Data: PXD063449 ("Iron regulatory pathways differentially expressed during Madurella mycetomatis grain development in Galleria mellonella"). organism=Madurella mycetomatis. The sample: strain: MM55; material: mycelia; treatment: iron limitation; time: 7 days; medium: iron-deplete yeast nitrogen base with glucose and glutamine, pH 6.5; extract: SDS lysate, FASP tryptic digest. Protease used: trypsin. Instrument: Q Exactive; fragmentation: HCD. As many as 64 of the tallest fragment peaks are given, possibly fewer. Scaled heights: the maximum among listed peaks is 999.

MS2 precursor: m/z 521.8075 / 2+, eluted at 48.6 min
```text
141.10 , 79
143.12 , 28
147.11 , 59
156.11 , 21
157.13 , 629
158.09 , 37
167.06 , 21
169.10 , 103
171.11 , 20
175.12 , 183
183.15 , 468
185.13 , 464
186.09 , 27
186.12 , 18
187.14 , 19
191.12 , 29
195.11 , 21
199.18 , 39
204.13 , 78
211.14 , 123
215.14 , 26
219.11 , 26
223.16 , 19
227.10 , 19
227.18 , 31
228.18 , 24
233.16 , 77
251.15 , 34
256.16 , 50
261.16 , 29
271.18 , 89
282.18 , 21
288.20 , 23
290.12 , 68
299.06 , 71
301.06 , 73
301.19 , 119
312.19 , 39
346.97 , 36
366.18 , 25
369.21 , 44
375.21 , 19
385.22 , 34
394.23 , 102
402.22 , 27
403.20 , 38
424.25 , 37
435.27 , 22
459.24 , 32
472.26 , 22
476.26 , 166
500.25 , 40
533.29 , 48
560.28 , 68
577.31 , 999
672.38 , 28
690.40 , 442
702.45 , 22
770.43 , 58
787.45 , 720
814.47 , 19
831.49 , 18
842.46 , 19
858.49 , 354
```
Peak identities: 577.31 is y5, 787.45 is y7, 157.13 is a2, 183.15 is PI-CO internal, 185.13 is b2, 690.40 is y6, 858.49 is y8, 175.12 is y1, 476.26 is y4, 211.14 is PI internal, 169.10 is AP internal, 394.23 is y7(2+), 271.18 is y2-NH3, 141.10 is AP-CO internal, 290.12 is TGM internal, 560.28 is y5-NH3, 770.43 is y7-NH3, 256.16 is b3, 369.21 is PITG internal, 500.25 is PITGM internal, 312.19 is PIT internal, 403.20 is ITGM internal, 158.09 is y1-NH3, 385.22 is y7-H2O(2+), 459.24 is y4-NH3, 672.38 is y6-H2O, 402.22 is y3-NH3, 215.14 is IT internal, 288.20 is y2, 282.18 is IAP internal, 187.14 is IT-CO internal
Candidate: AIAPITGMLR
How sure: 99%
Alternatives: nothing close
PTMs: none; Matched intensity: 83%; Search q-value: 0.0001; Protein match: Cytochrome c oxidase subunit 9, mitochondrial (MMYC01_202652, A0A175WCQ1); Protein positions: 2-11; Taxon: Madurella mycetomatis; Measured neutral mass: 1041.600 Da